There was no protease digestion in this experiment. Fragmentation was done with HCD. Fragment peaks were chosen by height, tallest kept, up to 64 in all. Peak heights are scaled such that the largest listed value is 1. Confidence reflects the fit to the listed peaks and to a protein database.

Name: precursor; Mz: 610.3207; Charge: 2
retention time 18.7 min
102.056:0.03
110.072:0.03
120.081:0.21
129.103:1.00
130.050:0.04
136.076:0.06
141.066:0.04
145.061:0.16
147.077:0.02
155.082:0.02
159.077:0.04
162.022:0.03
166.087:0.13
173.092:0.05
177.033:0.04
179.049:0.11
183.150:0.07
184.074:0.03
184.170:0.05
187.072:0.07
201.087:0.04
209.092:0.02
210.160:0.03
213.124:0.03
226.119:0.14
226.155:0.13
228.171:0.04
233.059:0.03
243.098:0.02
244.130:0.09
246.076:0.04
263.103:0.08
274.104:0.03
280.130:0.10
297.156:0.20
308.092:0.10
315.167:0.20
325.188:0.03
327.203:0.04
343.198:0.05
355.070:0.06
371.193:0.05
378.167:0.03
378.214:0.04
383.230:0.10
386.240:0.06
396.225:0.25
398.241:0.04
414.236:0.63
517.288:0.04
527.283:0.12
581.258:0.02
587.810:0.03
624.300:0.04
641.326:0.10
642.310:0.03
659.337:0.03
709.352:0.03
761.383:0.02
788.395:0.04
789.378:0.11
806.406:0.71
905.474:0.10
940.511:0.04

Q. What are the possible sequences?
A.
1) ADKVPKTAENF (confident)

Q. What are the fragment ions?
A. 166.087 y1, 280.130 y2, 581.258 y5, 709.352 y6, 806.406 y7, 905.474 y8, 517.288 y9++, 187.072 b2, 315.167 b3, 414.236 b4, 940.511 b9, 263.103 y2-NH3, 788.395 y7-H2O, 789.378 y7-NH3, 297.156 b3-H2O, 396.225 b4-H2O, 159.077 a2, 386.240 a4, 155.082 int(TA-H2O), 173.092 int(TA), 201.087 int(AE), 226.155 int(PK), 228.171 int(KV), 244.130 int(DK), 327.203 int(PKT), 343.198 int(DKV), 398.241 int(PKTA), 527.283 int(PKTAE), 641.326 int(PKTAEN), 102.056 E immonium, 120.081 F immonium

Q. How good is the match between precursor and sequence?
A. Since the calculated m/z is 610.3195, the error works out to +2.0 ppm.

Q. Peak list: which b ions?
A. b2, b3, b4 and b9.

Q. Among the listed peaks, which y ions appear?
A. y1, y2, y5, y6, y7, y8 and y9.